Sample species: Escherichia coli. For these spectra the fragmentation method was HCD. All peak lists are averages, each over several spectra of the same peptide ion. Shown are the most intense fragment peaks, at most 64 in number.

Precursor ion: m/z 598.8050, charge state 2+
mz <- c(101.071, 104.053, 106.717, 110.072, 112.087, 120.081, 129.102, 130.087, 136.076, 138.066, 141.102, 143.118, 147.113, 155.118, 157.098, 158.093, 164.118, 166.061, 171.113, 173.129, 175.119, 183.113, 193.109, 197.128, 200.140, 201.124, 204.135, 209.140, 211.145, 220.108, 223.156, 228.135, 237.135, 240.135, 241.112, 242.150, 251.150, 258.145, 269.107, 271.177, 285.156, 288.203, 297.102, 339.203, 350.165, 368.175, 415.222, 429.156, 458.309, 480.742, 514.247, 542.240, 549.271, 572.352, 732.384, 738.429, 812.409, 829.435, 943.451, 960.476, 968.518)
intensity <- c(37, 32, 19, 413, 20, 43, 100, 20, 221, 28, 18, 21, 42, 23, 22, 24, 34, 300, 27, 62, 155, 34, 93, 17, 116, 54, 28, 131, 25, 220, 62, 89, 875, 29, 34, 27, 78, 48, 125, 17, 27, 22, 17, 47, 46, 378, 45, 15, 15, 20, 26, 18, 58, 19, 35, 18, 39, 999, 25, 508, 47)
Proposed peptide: VHMPC[+57.0215]NGILR
Conf.: confident
Modified residues: carbamidomethylation on C5
Elemental formula: C50H85N17O13S2
Bond coverage: 8 of 9
From protein: Phosphatidylserine decarboxylase proenzyme (psd, P0A8K1)
Position in protein: 146-155
Order not shown by the fragments: G7-I8
Ions assigned: M immonium = 104.053; H immonium = 110.072; R-NH3 immonium = 112.087; int(GI-CO) = 143.118; y1-NH3 = 158.093; int(GI) = 171.113; y1 = 175.119; a2 = 209.140; b2 = 237.135; int(HM-CO) = 241.112; int(HM) = 269.107; y2-NH3 = 271.177; int(NGI) = 285.156; y2 = 288.203; b3-H2O = 350.165; b3 = 368.175; y7^2+ = 415.222; int(PC[+57.0215]NG) = 429.156; y4 = 458.309; y8^2+ = 480.742; int(PC[+57.0215]NGI) = 542.240; y9^2+ = 549.271; y5 = 572.352; y6 = 732.384; y7-NH3 = 812.409; y7 = 829.435; y8-NH3 = 943.451; y8 = 960.476